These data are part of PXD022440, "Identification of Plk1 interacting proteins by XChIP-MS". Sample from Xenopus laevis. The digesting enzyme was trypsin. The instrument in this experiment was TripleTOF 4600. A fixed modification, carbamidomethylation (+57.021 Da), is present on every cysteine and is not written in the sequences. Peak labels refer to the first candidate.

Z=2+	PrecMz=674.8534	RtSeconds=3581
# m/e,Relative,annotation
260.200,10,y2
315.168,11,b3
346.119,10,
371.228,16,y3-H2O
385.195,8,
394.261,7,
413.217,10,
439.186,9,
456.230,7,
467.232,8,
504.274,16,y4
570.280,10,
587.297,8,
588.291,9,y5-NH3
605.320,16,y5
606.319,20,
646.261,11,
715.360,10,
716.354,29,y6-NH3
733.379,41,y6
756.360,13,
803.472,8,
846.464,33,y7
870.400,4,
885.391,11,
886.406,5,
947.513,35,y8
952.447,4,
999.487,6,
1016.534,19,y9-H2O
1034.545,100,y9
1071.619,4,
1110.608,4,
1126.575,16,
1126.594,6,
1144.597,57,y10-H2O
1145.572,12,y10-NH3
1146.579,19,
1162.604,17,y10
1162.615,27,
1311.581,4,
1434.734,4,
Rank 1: SVQSTLQTDEIK
Conf.: secure, 99%
Mods: none; Elemental formula: C56H97N15O23; Precursor error: +3.0 ppm; Matched intensity: 62%; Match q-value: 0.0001; Neutral mass: 1347.692 Da; Stretches of unproven order: S1-V2, D9-E10, I11-K12